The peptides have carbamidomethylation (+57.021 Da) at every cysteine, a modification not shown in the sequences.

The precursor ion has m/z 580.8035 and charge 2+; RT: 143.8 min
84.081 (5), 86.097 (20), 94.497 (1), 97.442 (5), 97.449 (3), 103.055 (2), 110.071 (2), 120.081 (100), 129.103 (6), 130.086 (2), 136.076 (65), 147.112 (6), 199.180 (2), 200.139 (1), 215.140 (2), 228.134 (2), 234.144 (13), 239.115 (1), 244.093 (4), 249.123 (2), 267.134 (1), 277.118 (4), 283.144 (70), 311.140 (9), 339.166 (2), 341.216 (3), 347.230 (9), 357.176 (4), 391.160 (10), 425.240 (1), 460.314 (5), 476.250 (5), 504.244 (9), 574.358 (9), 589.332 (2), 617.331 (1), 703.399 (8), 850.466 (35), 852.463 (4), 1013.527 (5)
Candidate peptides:
- FYFENLLSK	99%
Modifications: none | Molecular formula: C57H81N11O15 | Calculated mass: 1159.5914 Da | Backbone bonds with an ion: 8 of 8 | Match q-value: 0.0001 | Protein's organism: Mus musculus
Annotated peaks: 84.081 immonium K-NH3, 86.097 immonium L/I, 120.081 immonium F, 129.103 y1-H2O, 130.086 y1-NH3, 136.076 immonium Y, 147.112 y1, 200.139 int NL-CO, 228.134 int NL, 234.144 y2, 244.093 int EN, 249.123 int FE-CO, 277.118 int FE, 283.144 a2, 311.140 b2, 339.166 int ENL-H2O, 341.216 int NLL, 347.230 y3, 357.176 int ENL, 391.160 int FEN, 460.314 y4, 504.244 int FENL, 574.358 y5, 703.399 y6, 850.466 y7, 1013.527 y8

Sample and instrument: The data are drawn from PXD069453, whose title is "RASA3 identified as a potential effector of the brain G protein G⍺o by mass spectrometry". In terms of species, the sample is from Mus musculus. Sample conditions: material: whole brain lysate immunoprecipitate; treatment: control IgG IP; extract: gel plug in-gel tryptic digest. Enzyme used for proteolysis: trypsin. Spectra were acquired by HCD fragmentation; the instrument was Q Exactive Plus.